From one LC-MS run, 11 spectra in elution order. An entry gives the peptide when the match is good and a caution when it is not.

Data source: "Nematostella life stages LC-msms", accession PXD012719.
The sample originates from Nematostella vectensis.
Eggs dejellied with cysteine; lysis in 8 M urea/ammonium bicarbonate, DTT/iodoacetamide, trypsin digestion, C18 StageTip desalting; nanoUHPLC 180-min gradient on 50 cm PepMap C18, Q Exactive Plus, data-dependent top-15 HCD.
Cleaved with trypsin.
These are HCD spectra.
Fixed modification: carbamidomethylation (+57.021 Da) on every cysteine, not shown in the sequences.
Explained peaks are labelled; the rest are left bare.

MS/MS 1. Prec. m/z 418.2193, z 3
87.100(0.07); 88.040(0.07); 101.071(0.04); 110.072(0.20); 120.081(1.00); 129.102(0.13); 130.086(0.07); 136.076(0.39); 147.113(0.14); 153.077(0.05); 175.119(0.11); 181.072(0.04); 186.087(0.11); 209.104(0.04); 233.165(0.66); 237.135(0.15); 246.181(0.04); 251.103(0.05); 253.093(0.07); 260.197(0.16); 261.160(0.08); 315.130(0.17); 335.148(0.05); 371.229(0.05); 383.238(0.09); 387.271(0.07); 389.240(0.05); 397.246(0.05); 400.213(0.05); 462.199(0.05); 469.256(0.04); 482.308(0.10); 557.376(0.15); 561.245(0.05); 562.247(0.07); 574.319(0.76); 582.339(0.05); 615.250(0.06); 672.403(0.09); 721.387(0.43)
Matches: unassigned

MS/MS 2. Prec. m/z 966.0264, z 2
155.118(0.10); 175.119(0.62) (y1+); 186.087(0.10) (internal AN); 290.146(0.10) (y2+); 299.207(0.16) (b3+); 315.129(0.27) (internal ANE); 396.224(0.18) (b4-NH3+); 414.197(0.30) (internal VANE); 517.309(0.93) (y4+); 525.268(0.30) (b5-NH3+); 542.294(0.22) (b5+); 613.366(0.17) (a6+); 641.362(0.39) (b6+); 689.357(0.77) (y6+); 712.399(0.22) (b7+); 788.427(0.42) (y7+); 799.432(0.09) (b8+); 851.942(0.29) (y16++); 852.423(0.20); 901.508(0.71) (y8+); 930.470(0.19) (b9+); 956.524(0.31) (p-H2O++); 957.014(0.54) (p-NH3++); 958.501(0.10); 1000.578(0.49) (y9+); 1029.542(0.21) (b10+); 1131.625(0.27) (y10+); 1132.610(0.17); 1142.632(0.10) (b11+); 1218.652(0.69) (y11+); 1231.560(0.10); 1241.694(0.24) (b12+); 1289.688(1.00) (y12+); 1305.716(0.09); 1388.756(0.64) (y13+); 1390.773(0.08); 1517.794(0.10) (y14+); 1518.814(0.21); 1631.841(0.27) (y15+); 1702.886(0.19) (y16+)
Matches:
1. KVANEVASMVLVGDVKDR via the M+1 peak | 0.99
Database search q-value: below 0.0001
Protein match: ribose-phosphate diphosphokinase (NEMVEDRAFT_v1g180130, A7RNC7)
Position in protein: 197-214

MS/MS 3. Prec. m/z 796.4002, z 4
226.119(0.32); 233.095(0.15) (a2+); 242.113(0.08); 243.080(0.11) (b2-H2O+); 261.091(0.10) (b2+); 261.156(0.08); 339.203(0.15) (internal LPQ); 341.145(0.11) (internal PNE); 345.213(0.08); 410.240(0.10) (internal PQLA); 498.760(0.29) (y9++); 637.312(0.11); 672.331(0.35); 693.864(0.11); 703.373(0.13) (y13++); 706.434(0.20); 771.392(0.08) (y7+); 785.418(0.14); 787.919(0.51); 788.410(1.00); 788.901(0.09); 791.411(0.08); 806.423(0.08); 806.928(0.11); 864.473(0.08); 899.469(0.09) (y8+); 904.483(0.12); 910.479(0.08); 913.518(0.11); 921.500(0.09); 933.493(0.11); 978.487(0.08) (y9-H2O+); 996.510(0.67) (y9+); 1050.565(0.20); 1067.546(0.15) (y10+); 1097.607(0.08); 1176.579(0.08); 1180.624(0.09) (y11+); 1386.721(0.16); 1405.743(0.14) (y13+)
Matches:
1. EMEPLGWIHTQPNELPQLAPQDVTTHAK via the M+2 peak | 0.80
2. EMEPLGWIHTQPN[Deamidated]ELPQLAPQDVTTHAK via the M+1 peak | 0.05
Deamidation and a 13C precursor both add about 1 Da.
Protein match: MPN domain-containing protein (NEMVEDRAFT_v1g185061, A7S335)
Position in protein: 2110-2137

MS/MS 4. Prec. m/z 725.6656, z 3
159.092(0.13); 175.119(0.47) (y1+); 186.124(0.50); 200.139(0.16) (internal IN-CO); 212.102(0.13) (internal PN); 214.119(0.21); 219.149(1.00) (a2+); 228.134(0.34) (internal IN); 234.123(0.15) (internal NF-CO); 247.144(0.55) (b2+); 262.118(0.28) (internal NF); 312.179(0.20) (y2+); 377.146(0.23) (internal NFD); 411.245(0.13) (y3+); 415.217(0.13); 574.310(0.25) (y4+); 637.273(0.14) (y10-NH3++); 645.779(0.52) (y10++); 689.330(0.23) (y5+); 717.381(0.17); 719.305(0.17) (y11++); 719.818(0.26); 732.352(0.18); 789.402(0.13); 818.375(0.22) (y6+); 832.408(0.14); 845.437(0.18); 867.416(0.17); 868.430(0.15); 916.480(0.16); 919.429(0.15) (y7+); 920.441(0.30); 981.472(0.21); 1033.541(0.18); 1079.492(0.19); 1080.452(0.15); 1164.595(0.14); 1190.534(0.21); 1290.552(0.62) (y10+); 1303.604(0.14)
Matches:
1. FVINFDFPNCTEDYVHR via the M+2 peak | 0.95
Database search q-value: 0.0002
Protein match: RNA helicase (NEMVEDRAFT_v1g114611, A7SDX5)
Position in protein: 376-392

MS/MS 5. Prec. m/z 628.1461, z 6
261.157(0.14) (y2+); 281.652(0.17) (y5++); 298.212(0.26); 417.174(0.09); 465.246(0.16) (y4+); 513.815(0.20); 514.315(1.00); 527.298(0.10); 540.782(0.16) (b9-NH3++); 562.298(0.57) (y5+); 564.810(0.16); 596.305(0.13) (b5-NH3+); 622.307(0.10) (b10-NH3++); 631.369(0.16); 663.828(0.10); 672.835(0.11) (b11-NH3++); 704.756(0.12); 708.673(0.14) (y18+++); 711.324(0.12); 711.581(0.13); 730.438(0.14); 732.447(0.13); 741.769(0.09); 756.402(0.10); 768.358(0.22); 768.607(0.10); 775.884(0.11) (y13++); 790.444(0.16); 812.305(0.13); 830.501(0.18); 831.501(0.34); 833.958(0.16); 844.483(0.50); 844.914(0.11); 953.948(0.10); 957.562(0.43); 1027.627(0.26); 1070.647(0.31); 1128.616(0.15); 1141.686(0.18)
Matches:
1. QINKELYAHYTYLSMAFHFDRDDINLPGFNK via the M+3 peak | 0.55

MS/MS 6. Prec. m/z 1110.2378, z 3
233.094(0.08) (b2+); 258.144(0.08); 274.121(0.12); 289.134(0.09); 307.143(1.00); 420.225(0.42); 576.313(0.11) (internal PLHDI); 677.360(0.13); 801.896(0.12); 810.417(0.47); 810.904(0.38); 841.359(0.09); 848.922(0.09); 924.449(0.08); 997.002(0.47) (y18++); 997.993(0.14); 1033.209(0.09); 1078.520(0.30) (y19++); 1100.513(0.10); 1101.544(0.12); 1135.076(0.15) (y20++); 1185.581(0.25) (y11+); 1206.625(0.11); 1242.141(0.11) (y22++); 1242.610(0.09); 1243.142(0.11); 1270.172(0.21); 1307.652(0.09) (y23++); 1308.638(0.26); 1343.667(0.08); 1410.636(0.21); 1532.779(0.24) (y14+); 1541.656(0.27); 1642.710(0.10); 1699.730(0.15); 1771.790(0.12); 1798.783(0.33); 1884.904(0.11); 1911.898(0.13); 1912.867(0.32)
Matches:
1. TMPLSLAMLTIYPSLYPLHDISDEGALHTK via the M+1 peak | 0.90
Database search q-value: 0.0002
Protein match: Protein transport protein SEC24 (NEMVEDRAFT_v1g142809, A7T276)
Position in protein: 590-619

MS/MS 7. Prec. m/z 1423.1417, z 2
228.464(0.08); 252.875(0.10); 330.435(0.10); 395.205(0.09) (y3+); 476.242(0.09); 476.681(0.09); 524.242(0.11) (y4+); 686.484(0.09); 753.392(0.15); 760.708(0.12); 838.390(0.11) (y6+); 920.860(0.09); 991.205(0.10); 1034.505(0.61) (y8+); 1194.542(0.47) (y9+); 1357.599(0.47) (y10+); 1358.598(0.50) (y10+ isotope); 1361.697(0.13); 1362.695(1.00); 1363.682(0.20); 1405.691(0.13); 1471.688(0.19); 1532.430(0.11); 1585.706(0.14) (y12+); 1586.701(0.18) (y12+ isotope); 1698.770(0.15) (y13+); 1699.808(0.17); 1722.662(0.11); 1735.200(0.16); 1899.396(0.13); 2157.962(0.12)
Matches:
1. SSYYWLCNALDIYCPVQWEYGR via the M+2 peak | 0.85
2. SSYYWLCN[Deamidated]ALDIYCPVQWEYGR via the M+1 peak | 0.05
Deamidation and a 13C precursor both add about 1 Da.
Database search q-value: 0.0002
Protein match: Probable glutamine--tRNA ligase (NEMVEDRAFT_v1g167786, A7S8N2)
Position in protein: 465-486

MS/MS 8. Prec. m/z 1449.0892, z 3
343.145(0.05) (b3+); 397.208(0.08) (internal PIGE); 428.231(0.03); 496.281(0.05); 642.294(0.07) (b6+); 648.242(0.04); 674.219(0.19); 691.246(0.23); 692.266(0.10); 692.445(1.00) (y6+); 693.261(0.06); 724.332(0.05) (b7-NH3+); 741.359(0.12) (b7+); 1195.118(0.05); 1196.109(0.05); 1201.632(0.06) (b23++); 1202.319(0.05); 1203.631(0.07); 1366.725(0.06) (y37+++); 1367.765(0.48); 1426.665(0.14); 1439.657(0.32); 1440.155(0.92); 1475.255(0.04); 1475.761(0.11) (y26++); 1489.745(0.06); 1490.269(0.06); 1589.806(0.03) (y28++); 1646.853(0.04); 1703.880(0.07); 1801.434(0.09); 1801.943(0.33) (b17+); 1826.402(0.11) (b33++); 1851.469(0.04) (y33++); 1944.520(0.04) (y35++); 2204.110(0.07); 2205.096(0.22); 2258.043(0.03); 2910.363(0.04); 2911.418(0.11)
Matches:
1. MNPIGEVPTLIIDGHTLTQ[Deamidated]SIGIMEYLDETRPDPPLLPR via the M+2 peak | 0.40
2. MNPIGEVPTLIIDGHTLTQSIGIMEYLDETRPDPPLLPR via the M+3 peak | 0.20
Deamidation and a 13C precursor both add about 1 Da.

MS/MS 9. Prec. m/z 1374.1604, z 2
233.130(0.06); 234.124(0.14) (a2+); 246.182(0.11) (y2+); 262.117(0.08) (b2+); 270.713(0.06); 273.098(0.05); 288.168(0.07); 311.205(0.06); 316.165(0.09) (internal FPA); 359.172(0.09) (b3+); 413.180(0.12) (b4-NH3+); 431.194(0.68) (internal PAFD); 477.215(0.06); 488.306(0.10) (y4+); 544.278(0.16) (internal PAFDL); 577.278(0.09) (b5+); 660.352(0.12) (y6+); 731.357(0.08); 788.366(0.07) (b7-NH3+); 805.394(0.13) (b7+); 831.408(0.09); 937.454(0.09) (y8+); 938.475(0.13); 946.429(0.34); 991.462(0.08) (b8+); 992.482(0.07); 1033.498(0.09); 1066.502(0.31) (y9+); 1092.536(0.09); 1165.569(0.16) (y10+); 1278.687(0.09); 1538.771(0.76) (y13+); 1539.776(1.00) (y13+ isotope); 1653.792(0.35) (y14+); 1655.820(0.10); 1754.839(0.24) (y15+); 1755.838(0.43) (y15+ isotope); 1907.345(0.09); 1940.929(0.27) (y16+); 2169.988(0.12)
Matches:
1. NFPAFDLWTDPYLVENYGDLEVK via the M+2 peak | 0.99
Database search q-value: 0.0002
Protein match: JmjC domain-containing protein (NEMVEDRAFT_v1g244906, A7SFI3)
Position in protein: 73-95

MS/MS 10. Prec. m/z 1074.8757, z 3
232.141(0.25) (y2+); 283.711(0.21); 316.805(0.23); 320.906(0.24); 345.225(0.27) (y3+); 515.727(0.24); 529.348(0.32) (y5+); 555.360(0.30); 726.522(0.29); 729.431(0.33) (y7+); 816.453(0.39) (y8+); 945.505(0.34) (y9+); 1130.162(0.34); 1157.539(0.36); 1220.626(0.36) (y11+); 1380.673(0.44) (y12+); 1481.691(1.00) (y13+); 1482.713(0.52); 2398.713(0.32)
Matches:
1. LILSAHLADFTGSQWVTCFQESAEALLGR via the M+2 peak | 0.90
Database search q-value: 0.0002

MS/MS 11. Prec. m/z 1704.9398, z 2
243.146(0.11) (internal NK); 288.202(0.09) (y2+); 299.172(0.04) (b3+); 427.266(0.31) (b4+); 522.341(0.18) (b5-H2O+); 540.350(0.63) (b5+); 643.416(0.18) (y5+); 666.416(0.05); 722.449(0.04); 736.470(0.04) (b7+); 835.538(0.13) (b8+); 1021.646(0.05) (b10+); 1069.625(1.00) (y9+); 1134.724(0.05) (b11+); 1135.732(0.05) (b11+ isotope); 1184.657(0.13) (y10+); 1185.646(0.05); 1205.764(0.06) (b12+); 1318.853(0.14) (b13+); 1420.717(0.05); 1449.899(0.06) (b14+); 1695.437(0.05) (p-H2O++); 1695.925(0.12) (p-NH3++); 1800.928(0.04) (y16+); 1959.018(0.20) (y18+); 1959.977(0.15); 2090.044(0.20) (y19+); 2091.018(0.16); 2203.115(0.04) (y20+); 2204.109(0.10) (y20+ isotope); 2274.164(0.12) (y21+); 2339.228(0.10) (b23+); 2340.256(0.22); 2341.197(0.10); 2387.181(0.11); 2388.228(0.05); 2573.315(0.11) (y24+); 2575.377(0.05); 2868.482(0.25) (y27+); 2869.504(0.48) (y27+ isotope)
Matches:
1. LANKIPVVSVIAIMGTTEESAVDPLTDILELR via the M+1 peak | 0.90
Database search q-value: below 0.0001